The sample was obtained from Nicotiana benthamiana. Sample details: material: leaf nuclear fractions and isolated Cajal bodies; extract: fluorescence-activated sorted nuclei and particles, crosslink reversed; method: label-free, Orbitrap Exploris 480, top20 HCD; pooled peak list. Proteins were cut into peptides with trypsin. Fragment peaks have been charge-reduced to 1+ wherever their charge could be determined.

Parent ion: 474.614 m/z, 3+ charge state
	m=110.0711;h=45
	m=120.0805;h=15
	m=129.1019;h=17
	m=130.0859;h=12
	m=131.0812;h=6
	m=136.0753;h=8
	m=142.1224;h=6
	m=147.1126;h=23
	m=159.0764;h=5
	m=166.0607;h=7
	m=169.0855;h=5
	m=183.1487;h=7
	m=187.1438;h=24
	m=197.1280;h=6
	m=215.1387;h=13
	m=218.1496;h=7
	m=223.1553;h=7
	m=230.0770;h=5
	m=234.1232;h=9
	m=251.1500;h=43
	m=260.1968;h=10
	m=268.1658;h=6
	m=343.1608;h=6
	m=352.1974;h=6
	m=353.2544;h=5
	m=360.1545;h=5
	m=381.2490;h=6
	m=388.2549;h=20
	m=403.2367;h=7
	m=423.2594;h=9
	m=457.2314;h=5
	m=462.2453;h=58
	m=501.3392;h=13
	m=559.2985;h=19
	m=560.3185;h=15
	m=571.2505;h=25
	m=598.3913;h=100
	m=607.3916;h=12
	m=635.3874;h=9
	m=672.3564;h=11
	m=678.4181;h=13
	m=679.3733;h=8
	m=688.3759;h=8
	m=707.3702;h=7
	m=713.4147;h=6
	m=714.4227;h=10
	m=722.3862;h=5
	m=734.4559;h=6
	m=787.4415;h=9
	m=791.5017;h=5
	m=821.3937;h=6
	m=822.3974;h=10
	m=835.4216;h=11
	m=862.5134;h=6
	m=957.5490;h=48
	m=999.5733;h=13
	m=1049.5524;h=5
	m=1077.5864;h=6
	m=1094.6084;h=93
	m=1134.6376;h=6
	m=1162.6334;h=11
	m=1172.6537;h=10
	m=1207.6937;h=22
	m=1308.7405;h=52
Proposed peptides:
- LTLHGLVQHYIK [0.99]
Calculated mass: 1420.8191 Da
Stretches of unproven order: G5-L6
Fragment assignments: 110.07 [immonium H], 129.10 [y1-H2O], 130.09 [y1-NH3], 136.08 [immonium Y], 147.11 [y1], 187.14 [a2], 197.13 [b2-H2O], 215.14 [b2], 223.16 [internal-LH-CO], 251.15 [internal-LH], 260.20 [y2], 352.20 [internal-TLH], 403.24 [y10³⁺], 423.26 [y3], 560.32 [y4], 607.39 [a6], 635.39 [b6], 688.38 [y5], 734.46 [b7], 787.44 [y6], 862.51 [b8], 957.55 [y8], 999.57 [b9], 1077.59 [y9-NH3], 1094.61 [y9], 1134.64 [a10], 1162.63 [b10], 1207.69 [y10], 1308.74 [y11]